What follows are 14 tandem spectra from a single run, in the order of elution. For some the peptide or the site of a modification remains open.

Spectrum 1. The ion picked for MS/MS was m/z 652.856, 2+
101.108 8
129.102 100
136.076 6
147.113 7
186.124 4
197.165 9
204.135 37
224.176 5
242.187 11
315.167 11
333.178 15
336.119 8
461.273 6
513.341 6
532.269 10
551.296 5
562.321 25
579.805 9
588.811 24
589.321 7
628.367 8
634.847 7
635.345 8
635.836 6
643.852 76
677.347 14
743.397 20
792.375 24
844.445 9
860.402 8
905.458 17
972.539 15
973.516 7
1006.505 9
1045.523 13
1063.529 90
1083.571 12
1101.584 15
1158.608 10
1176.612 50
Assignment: KLGTIDDTKEGK [99%]
Cleavages seen: 11 of 11
Protein match: Conserved hypothetical archaeal protein (MMP0059, Q6M158)
Residues: 93-104
Assigned peaks: 101.11 [a1], 129.10 [y1-H2O], 147.11 [y1], 186.12 [y2-H2O], 204.14 [y2], 224.18 [b2-H2O], 242.19 [b2], 315.17 [y3-H2O], 333.18 [y3], 461.27 [y4], 513.34 [b5], 532.27 [y10²⁺], 551.30 [b10²⁺], 562.32 [y5], 579.81 [b11²⁺], 588.81 [y11²⁺], 628.37 [b6], 643.85 [precursor-H2O²⁺], 677.35 [y6], 743.40 [b7], 792.38 [y7], 844.45 [b8], 905.46 [y8], 972.54 [b9], 1006.51 [y9], 1045.52 [y10-H2O], 1063.53 [y10], 1083.57 [b10-H2O], 1101.58 [b10], 1158.61 [b11], 1176.61 [y11]

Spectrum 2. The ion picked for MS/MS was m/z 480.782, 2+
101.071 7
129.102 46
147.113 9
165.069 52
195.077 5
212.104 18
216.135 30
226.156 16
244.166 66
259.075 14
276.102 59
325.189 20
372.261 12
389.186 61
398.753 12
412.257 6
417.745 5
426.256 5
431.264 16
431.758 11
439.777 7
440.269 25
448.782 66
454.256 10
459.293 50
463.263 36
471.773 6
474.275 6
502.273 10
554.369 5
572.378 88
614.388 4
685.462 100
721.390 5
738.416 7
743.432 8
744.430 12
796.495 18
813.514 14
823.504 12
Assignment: M(ox)QLISKPK [99%]
Cleavages seen: 7 of 7
Protein match: Small ribosomal subunit protein eS27 (rps27e, Q6LWK1)
Residues: 1-8
Assigned peaks: 101.07 [Q immonium], 129.10 [y1-H2O], 147.11 [y1], 212.10 [b2-CH4SO], 216.14 [internal SK], 226.16 [y2-H2O], 244.17 [y2], 259.08 [b2-NH3], 276.10 [b2], 325.19 [b3-CH4SO], 372.26 [y3], 389.19 [b3], 398.75 [y7-NH3²⁺], 448.78 [precursor-CH4SO²⁺], 459.29 [y4], 471.77 [precursor-H2O²⁺], 474.28 [a4], 502.27 [b4], 554.37 [y5-H2O], 572.38 [y5], 685.46 [y6], 796.50 [y7-NH3], 813.51 [y7]

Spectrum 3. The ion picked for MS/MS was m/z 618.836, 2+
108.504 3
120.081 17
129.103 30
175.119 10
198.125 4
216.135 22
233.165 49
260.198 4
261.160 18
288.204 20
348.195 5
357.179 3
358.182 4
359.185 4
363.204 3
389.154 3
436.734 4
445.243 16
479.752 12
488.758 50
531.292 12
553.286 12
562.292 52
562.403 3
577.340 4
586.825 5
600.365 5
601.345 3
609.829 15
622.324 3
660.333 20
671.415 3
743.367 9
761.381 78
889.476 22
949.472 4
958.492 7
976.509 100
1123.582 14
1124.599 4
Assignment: IFSKTENEIR [99%]
Cleavages seen: 8 of 9
Protein match: Carbamoyl phosphate synthase large chain (carB, Q6LYH8)
Residues: 505-514
Assigned peaks: 120.08 [F immonium], 175.12 [y1], 198.13 [internal SK-H2O], 216.14 [internal SK], 233.17 [a2], 261.16 [b2], 288.20 [y2], 348.20 [b3], 357.18 [internal NEI], 363.20 [internal FSK], 445.24 [y7²⁺], 479.75 [y8-H2O²⁺], 488.76 [y8²⁺], 531.29 [y4], 553.29 [y9-H2O²⁺], 562.29 [y9²⁺], 577.34 [b5], 609.83 [precursor-H2O²⁺], 660.33 [y5], 743.37 [y6-H2O], 761.38 [y6], 889.48 [y7], 949.47 [b8], 958.49 [y8-H2O], 976.51 [y8], 1123.58 [y9]

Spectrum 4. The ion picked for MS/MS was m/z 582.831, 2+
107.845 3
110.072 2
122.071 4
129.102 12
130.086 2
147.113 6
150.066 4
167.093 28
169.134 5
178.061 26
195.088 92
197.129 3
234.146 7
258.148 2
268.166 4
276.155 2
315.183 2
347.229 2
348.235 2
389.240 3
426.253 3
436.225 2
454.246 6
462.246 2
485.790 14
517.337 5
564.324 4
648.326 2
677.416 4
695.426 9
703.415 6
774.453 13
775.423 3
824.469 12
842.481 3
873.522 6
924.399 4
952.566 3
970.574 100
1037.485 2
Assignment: GHPVAWKLEK [99%]
Cleavages seen: 8 of 9
Protein match: Phosphomethylpyrimidine synthase (thiC, P61428)
Residues: 360-369
Assigned peaks: 110.07 [H immonium], 129.10 [y1-H2O], 130.09 [y1-NH3], 147.11 [y1], 167.09 [a2], 169.13 [internal PV-CO], 195.09 [b2], 197.13 [internal PV], 258.15 [y2-H2O], 268.17 [internal PVA], 276.16 [y2], 315.18 [internal WK], 389.24 [y3], 454.25 [internal PVAW], 462.25 [b5], 485.79 [y8²⁺], 517.34 [y4], 648.33 [b6], 695.43 [internal PVAWKL], 703.42 [y5], 774.45 [y6], 873.52 [y7], 952.57 [y8-H2O], 970.57 [y8]

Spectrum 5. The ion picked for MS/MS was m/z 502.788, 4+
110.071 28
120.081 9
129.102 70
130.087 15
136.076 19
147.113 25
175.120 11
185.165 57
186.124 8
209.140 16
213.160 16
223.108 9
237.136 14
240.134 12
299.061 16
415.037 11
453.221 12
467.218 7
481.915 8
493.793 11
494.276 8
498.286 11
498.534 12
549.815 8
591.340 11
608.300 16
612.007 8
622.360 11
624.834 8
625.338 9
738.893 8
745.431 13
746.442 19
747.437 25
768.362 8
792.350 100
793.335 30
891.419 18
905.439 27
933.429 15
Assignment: HVKEGDVLRVDLDKGTVK [90%]
Cleavages seen: 6 of 17
Protein match: 3-isopropylmalate dehydratase small subunit (leuD, Q6M0Y2)
Residues: 113-130
Assigned peaks: 110.07 [H immonium], 129.10 [y1-H2O], 130.09 [y1-NH3], 147.11 [y1], 209.14 [a2], 237.14 [b2], 494.28 [b4], 498.29 [precursor-H2O⁴⁺], 498.53 [precursor-NH3⁴⁺], 591.34 [y16³⁺], 622.36 [y11²⁺], 624.83 [b11²⁺], 625.34 [b11²⁺ 13C], 738.89 [b13²⁺]

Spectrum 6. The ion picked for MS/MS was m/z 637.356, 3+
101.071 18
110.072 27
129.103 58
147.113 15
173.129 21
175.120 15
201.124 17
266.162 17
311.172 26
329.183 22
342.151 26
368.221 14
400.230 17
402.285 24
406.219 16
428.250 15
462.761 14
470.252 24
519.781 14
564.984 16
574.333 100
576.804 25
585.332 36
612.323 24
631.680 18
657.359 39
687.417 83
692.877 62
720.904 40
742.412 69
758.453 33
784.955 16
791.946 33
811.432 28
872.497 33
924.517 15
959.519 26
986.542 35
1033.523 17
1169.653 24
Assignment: FGHKPLMINNAIGDKVR [99%]
Cleavages seen: 10 of 16
Protein match: Conserved hypothetical archaeal protein (MMP0312, Q6M0F9)
Residues: 21-37
Assigned peaks: 110.07 [H immonium], 175.12 [y1], 266.16 [internal HK], 402.29 [y3], 406.22 [b7²⁺], 462.76 [b8²⁺], 470.25 [b4], 519.78 [b9²⁺], 574.33 [y5], 576.80 [b10²⁺], 612.32 [b11²⁺], 631.68 [precursor-NH3³⁺], 687.42 [y6], 720.90 [y13²⁺], 758.45 [y7], 784.96 [y14²⁺], 811.43 [b7], 872.50 [y8], 924.52 [b8], 986.54 [y9]

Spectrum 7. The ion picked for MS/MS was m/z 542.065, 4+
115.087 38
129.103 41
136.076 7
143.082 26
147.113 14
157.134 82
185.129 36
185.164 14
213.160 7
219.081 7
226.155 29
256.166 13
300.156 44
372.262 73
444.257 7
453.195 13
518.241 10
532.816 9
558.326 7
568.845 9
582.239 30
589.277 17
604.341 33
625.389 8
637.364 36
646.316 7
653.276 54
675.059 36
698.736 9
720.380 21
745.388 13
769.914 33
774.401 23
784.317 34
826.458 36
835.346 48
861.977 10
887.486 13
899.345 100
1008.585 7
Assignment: AALVLRGPGLSDKITDADPKK [90%]
Cleavages seen: 9 of 20
Protein match: 2,3-bisphosphoglycerate-independent phosphoglycerate mutase (apgM, Q6LXB3)
Residues: 143-163
Assigned peaks: 115.09 [a2], 129.10 [y1-H2O], 143.08 [b2], 147.11 [y1], 256.17 [b3], 372.26 [y3], 558.33 [y5], 604.34 [y17³⁺], 637.36 [y18³⁺], 675.06 [y19³⁺], 698.74 [y20³⁺], 774.40 [y7], 887.49 [y8]
Probably co-isolated: ALDMAEMM(ox)R (2+), giving 185.13 [b2], 300.16 [b3], 453.20 [y3], 582.24 [y4], 653.28 [y5], 784.32 [y6], 899.35 [y7]

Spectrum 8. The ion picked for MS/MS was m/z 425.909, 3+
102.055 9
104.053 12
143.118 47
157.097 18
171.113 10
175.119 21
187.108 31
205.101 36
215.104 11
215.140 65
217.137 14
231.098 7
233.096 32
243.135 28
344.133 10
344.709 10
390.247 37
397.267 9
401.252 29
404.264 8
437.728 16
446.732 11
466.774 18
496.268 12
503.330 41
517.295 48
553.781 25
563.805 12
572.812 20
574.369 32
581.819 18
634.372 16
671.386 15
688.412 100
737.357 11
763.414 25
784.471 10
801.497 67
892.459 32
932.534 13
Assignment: LETMINAISKR [99%]
Cleavages seen: 9 of 10
Protein match: ABC transporter ATP-binding protein (MMP1168, Q6LY25)
Residues: 95-105
Assigned peaks: 102.06 [E immonium], 104.05 [M immonium], 175.12 [y1], 205.10 [internal TM-CO], 215.14 [a2], 231.10 [internal ET], 233.10 [internal TM], 243.14 [b2], 344.71 [y6²⁺], 390.25 [y3], 401.25 [y7²⁺], 466.77 [y8²⁺], 503.33 [y4], 517.30 [y9²⁺], 572.81 [y10-H2O²⁺], 574.37 [y5], 581.82 [y10²⁺], 671.39 [y6-NH3], 688.41 [y6], 784.47 [y7-NH3], 801.50 [y7], 932.53 [y8]
Probably co-isolated: AVDVEEMVTKR (3+), giving 171.11 [b2], 404.26 [y3], 634.37 [y5], 763.41 [y6], 892.46 [y7]

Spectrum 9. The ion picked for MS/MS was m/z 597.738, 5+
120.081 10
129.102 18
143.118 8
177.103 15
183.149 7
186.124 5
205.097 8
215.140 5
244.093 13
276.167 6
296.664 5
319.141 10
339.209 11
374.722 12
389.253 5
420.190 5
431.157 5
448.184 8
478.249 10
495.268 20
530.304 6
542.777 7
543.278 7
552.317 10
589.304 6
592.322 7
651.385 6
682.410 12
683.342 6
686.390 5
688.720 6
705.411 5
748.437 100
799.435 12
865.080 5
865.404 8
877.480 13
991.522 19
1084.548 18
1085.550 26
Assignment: LEGHGKVSITLDDAGKPTDVKLHITALR [40%] / LEGHGKVAITLDDSGKPTDVKLHITALR [20%]
Assigned peaks (top candidate): 215.14 [a2], 682.41 [y12²⁺], 683.34 [b13²⁺], 688.72 [y19³⁺]
Probably co-isolated: GFNEPVYITR (2+), giving 205.10 [b2], 276.17 [y2], 319.14 [b3], 389.25 [y3], 448.18 [b4], 552.32 [y4], 651.39 [y5], 748.44 [y6], 877.48 [y7], 991.52 [y8]

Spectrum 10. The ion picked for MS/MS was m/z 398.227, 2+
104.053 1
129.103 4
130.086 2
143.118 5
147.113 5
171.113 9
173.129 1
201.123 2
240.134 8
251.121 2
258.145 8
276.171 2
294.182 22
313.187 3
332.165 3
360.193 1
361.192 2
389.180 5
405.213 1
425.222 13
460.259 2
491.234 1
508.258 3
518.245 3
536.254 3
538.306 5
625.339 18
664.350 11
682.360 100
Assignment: IGSLMFK [99%]
Cleavages seen: 6 of 6
Protein match: S-layer protein (slp, Q6M088)
Residues: 73-79
Assigned peaks: 104.05 [M immonium], 129.10 [y1-H2O], 130.09 [y1-NH3], 143.12 [a2], 147.11 [y1], 171.11 [b2], 173.13 [internal SL-CO], 201.12 [internal SL], 240.13 [b3-H2O], 258.15 [b3], 276.17 [y2-H2O], 294.18 [y2], 332.17 [internal SLM], 425.22 [y3], 538.31 [y4], 625.34 [y5], 664.35 [y6-H2O], 682.36 [y6]

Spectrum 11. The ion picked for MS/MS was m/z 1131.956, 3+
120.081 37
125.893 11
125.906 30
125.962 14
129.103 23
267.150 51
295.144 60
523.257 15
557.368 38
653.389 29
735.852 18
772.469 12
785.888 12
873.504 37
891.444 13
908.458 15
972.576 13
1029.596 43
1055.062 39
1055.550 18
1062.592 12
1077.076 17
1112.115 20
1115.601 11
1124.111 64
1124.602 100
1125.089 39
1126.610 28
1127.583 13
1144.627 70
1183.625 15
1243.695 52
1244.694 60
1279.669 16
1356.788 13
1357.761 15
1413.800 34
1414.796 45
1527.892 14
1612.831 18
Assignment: FFLDTANVEKIKEFNALGLVDGVTTNPSLIK [90%]
Cleavages seen: 12 of 30
Protein match: Probable transaldolase (tal, Q6LXP1)
Residues: 3-33
Assigned peaks: 120.08 [F immonium], 129.10 [y1-H2O], 267.15 [a2], 295.14 [b2], 523.26 [b4], 557.37 [y5], 772.47 [y7], 873.50 [y8], 908.46 [b8], 972.58 [y9], 1029.60 [y10], 1126.61 [y11-H2O], 1144.63 [y11], 1243.70 [y12], 1244.69 [y12 13C], 1356.79 [y13], 1413.80 [y14], 1414.80 [y14 13C]

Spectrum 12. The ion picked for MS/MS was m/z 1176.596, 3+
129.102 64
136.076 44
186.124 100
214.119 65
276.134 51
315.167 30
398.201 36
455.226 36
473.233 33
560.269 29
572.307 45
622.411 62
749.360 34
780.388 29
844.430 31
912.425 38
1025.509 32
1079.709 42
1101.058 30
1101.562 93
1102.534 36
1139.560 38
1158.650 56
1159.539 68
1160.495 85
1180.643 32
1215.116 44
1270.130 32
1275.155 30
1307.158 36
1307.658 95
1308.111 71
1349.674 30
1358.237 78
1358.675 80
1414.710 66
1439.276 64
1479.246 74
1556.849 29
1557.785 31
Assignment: NVTTGVELTGQNLPDFMMEILNNGGLM(ox)PHLKK [25%] / NVTTGVELTGQNLPDFMM(ox)EILNNGGLMPHLKK [20%] / NVTTGVELTGQNLPDFM(ox)MEILNNGGLMPHLKK [15%]
Assigned peaks (top candidate): 129.10 [y1-H2O], 186.12 [a2], 214.12 [b2], 315.17 [b3], 398.20 [b4-H2O], 455.23 [b5-H2O], 473.23 [b5], 572.31 [b6], 622.41 [y5], 1101.06 [y19²⁺], 1270.13 [y22-NH3²⁺], 1275.16 [y23-CH4SO²⁺], 1307.16 [y23²⁺], 1307.66 [y23²⁺ 13C]

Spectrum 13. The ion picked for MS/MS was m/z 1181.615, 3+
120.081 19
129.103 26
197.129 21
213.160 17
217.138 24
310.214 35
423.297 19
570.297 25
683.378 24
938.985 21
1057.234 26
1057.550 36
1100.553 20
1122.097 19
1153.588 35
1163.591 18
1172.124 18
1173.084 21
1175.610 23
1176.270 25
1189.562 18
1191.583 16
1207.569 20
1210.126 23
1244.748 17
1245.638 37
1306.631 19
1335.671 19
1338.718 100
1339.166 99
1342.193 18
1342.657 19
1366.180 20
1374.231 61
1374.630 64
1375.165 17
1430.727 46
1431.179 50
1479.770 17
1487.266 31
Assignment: LMEPVILAGEALSNIDVDIDVKGGGIVSQM(ox)DATR [60%]
Assigned peaks: 217.14 [a2], 310.21 [internal PVI], 423.30 [internal PVIL], 570.30 [b5], 683.38 [b6], 938.99 [y18²⁺], 1153.59 [y22²⁺], 1175.61 [precursor-H2O³⁺], 1189.56 [y12-H2O], 1207.57 [y12], 1210.13 [y23²⁺], 1245.64 [y24²⁺], 1335.67 [y13], 1430.73 [y28²⁺], 1487.27 [y29²⁺]

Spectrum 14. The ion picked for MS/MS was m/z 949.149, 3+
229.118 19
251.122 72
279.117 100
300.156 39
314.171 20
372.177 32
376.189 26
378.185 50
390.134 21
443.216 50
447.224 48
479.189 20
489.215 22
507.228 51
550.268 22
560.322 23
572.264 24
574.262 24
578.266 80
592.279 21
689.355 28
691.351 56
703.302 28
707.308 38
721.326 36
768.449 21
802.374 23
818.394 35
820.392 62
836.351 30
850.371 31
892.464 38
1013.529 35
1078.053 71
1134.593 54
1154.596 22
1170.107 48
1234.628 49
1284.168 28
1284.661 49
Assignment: MFVEALEEIAMDIAKEAADLSKHAGR [90%]
Cleavages seen: 9 of 25
Protein match: Archaeal histone A (HMmA, Q6M085)
Residues: 28-53
Assigned peaks: 229.12 [internal VE], 251.12 [a2], 279.12 [b2], 300.16 [internal VEA], 314.17 [internal EAL], 372.18 [internal LEE], 376.19 [internal FVE], 378.19 [b3], 443.22 [internal EALE], 447.22 [internal FVEA], 489.22 [b4-H2O], 507.23 [b4], 550.27 [a5], 578.27 [b5], 691.35 [b6], 768.45 [y7], 820.39 [b7], 892.46 [y17²⁺], 1013.53 [y19²⁺], 1078.05 [y20²⁺], 1134.59 [y21²⁺], 1154.60 [y11], 1170.11 [y22²⁺], 1234.63 [y23²⁺], 1284.17 [y24²⁺], 1284.66 [y24²⁺ 13C]

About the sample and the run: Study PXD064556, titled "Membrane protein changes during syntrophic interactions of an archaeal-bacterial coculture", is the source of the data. Organisms in this study: Nitratidesulfovibrio vulgaris str. Hildenborough and Methanococcus maripaludis S2. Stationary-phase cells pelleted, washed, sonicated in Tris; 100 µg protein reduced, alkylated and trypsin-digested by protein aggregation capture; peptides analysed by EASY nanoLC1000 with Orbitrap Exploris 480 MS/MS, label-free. Conditions of this sample: treatment: monoculture; material: whole cells; medium: CCMA medium, anaerobic, 37 °C; time: stationary phase. Peptides were generated by digestion with trypsin. The spectra come from Orbitrap Exploris 480, and fragmentation was by HCD.